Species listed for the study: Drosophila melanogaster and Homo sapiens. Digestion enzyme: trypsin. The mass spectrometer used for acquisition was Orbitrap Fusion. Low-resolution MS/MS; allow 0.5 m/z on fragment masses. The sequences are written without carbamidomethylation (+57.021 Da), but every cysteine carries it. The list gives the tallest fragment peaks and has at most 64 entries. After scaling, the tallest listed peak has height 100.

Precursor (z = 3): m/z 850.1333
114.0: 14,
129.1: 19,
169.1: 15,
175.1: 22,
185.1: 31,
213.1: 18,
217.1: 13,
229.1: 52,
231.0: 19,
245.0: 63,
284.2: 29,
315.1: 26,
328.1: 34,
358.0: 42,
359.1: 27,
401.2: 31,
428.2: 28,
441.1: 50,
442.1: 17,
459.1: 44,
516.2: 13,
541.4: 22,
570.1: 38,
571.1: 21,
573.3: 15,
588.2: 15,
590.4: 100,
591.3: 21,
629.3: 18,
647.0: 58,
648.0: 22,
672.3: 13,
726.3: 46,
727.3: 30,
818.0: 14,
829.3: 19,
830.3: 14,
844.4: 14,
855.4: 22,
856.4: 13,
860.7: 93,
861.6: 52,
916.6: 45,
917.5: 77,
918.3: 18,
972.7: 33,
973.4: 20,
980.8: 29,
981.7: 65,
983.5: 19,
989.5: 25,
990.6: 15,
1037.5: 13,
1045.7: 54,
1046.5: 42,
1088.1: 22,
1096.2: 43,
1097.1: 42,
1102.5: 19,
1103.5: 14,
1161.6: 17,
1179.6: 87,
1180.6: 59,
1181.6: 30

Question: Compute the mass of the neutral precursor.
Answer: Taking the proton mass 1.00728 off the m/z and then multiplying by 3 gives 2547.378 Da.

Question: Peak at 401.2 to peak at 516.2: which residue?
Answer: Observed 115.0, residue mass 115.0, matched to aspartate (D).

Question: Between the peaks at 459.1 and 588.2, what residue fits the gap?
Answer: The spacing of 129.1 matches glutamate (E), whose residue mass is 129.0.

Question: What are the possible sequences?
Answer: (ac)-ADETEQLSQVILPVKEPLDLIR
Confidence in the match: near certain
Alternatives: -

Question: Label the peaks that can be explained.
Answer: 114.0 = b1, 175.1 = y1, 229.1 = b2, 315.1 = y5++, 358.0 = b3, 401.2 = y3, 428.2 = y7++, 441.1 = b4-H2O, 442.1 = b4-H2O M+1, 459.1 = b4, 516.2 = y4, 570.1 = b5-H2O, 588.2 = b5, 590.4 = y10++, 629.3 = y5, 647.0 = y11++, 726.3 = y6, 829.3 = b7, 844.4 = p-H2O+++, 855.4 = y7, 856.4 = y7 M+1, 860.7 = y15++, 917.5 = y16++, 983.5 = y8, 1045.7 = y18++, 1096.2 = y19++, 1161.6 = y10-H2O, 1179.6 = y10, 1180.6 = y10 M+1

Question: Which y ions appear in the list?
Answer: y1, y3, y4, y5, y6, y7, y8, y10, y11, y15, y16, y18 and y19.